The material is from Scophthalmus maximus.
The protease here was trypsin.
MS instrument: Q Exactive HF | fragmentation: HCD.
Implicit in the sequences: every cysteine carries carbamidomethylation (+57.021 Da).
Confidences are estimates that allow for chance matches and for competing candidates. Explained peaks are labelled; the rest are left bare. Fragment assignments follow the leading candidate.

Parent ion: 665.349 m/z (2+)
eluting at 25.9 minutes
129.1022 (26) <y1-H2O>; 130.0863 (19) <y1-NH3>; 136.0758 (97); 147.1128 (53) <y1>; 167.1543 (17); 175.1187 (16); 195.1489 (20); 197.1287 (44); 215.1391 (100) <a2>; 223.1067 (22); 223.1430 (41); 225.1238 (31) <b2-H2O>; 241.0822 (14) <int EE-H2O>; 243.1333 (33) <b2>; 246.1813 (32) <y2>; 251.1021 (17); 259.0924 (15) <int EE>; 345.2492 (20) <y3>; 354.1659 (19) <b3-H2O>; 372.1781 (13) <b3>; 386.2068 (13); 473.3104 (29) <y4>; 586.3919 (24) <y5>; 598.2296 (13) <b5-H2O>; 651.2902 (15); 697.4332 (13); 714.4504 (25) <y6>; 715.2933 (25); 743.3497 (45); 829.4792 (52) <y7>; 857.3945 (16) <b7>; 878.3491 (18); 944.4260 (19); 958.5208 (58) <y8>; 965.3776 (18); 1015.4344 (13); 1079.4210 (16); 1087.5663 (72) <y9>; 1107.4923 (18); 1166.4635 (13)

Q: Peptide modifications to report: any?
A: The answer is no.

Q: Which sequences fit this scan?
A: ELEEDQIQVVK
Probability: 99%
Competing matches: nothing close

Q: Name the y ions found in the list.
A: y1, y2, y3, y4, y5, y6, y7, y8 and y9.